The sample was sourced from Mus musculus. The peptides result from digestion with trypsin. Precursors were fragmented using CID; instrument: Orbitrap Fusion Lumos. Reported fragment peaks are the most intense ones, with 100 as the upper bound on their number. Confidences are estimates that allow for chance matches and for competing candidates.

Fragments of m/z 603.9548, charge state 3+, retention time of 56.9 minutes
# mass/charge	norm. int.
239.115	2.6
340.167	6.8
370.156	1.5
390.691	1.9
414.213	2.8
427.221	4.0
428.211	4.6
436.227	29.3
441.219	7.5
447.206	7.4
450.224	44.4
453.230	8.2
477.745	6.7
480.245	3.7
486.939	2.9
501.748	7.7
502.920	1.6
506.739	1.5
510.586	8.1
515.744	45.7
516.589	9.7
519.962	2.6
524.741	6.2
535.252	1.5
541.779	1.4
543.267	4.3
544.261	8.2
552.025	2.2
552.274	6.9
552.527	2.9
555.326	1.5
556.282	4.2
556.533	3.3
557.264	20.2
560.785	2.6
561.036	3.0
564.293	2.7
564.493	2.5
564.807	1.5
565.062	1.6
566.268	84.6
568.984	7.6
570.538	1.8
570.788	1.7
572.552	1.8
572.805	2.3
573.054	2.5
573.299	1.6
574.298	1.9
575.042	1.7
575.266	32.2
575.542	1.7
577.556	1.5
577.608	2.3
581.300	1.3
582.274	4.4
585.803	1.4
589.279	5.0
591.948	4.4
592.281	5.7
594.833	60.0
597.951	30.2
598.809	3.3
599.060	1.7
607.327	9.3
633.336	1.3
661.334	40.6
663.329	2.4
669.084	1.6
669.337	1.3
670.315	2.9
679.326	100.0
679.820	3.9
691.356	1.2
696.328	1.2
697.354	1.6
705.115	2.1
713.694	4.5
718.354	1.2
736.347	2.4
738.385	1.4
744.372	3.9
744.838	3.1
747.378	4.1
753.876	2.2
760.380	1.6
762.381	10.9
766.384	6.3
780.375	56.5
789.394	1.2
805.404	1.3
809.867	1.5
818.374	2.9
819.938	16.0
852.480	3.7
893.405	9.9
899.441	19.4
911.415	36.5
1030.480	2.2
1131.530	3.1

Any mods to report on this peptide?
No, nothing to report.

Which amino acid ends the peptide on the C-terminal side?
It is arginine (R).

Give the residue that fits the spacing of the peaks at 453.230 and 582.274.
Spacing 129.044 -> glutamate (E), residue mass 129.043.

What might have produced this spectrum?
FDRLETHMTPEMFR (very high, 99%)

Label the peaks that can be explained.
y3 at 453.230; y4 at 582.274; y5 at 679.326; y5++ at 340.167; y6 at 780.375; y6++ at 390.691; y7 at 911.415; y8++ at 524.741; y9++ at 575.266; y11++ at 696.328; y12+++ at 516.589; b5 at 661.334; b6 at 762.381; b7 at 899.441; b7++ at 450.224; b8 at 1030.480; b8++ at 515.744; b9 at 1131.530; b9++ at 566.268; b12++ at 744.838; b13++ at 818.374; y7-H2O at 893.405; y7-H2O++ at 447.206; b6-H2O at 744.372; b7-H2O++ at 441.219; b8-H2O++ at 506.739; b9-H2O++ at 557.264; b11-H2O++ at 670.315; a5 at 633.336; precursor-H2O+++ at 597.951; internal-TH at 239.115; internal-THM at 370.156